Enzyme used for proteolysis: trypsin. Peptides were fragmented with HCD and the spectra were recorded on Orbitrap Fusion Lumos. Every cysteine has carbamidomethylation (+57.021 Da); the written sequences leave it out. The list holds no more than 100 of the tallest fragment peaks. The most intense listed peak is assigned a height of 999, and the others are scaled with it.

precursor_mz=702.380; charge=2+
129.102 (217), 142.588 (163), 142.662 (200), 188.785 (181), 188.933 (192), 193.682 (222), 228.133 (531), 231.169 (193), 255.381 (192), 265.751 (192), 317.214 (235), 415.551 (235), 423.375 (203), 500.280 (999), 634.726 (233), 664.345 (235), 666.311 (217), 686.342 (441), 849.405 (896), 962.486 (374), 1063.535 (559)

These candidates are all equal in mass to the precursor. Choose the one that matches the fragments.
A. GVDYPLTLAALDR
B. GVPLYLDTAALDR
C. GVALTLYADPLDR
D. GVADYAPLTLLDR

The answer is C.

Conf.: confident
Fragment assignments: 500.28 (y(4)), 849.41 (y(7)), 1063.54 (y(9)), 228.13 (b(3)), 686.34 (y(6)), 962.49 (y(8)), 129.10 (a(2))